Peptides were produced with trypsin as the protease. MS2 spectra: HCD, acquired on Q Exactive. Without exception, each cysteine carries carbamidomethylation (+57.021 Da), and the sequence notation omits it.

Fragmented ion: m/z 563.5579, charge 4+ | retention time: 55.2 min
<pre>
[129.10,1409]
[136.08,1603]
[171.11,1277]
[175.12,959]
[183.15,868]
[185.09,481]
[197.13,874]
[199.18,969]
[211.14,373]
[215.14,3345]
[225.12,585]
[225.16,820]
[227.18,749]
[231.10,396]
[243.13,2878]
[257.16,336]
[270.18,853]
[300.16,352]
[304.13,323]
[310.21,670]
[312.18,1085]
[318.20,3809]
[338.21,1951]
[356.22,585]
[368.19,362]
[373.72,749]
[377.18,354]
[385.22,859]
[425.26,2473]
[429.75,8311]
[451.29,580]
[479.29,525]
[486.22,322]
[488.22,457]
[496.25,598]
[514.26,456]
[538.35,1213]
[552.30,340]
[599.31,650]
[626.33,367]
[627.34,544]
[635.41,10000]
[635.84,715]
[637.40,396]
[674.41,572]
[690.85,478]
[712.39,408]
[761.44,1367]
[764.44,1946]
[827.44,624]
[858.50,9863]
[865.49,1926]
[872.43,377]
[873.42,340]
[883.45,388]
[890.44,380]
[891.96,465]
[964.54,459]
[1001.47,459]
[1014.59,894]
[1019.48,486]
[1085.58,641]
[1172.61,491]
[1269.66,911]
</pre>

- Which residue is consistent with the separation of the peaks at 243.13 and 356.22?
  The gap amounts to 113.09; the matching residue is leucine or isoleucine (L/I) at residue mass 113.08.

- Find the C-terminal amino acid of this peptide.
  Arginine (R).

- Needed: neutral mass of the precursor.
  Neutral mass = 4 × (m/z − 1.00728) = 2250.202 Da.

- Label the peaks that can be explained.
  - y1, 175.12
- y2, 312.18
- y3, 425.26
- y4, 538.35
- y5, 635.41
- y5 2+, 318.20
- y6, 764.44
- y7, 865.49
- y9, 1085.58
- y10, 1172.61
- y11, 1269.66
- y15 2+, 827.44
- y16 2+, 891.96
- b2, 243.13
- b3, 356.22
- y6-H2O 2+, 373.72
- y11-H2O 2+, 626.33
- y12-NH3 2+, 690.85
- y16-NH3 2+, 883.45
- b2-H2O, 225.12
- b3-H2O, 338.21
- b4-H2O, 451.29
- b9-H2O, 964.54
- a2, 215.14
- internal PI-CO, 183.15
- internal PS, 185.09
- internal LI-CO, 199.18
- internal PI, 211.14
- internal LI, 227.18
- internal TE, 231.10
- internal KQ, 257.16
- internal LEG, 300.16
- internal GAKQ, 385.22
- imm(Y), 136.08

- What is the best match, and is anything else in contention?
  ELILEGAKQPSGYTEPILHR, 99%

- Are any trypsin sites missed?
  Missed after K8; count 1.